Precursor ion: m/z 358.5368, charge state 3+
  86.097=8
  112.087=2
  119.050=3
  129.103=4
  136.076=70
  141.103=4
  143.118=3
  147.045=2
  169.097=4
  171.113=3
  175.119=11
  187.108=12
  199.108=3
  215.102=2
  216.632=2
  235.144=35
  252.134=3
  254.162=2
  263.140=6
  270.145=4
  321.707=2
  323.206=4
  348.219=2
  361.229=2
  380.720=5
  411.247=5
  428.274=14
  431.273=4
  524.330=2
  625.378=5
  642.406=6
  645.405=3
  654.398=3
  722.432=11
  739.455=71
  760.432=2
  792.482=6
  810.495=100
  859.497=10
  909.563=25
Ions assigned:
86.097 immonium L/I
112.087 immonium R-NH3
175.119 y1
187.108 a2
215.102 b2
323.206 y5 2+
380.720 y6 2+
431.273 y3
645.405 y5
760.432 y6
859.497 y7
Call: DVVDTLKQR (0.90)
Modified residues: none
Theoretical neutral mass: 1072.5877 Da
Share of listed intensity explained: 14%
Backbone bonds with an ion: 5 of 8
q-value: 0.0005
Protein's organism: Homo sapiens
Precursor neutral mass: 1072.589 Da
Apparently also in the isolation window: YVAPTIPRR (3+), giving b2 263.140, y3 428.274, y5 642.406, y6 739.455, y7 810.495, y8 909.563

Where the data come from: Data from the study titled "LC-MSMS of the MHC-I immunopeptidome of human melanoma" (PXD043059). Derived from Homo sapiens. Sample conditions: extract: MHC class I immunoprecipitated peptides. Peptides analyzed as is, no protease digest. Tandem mass spectra were obtained on orbitrap.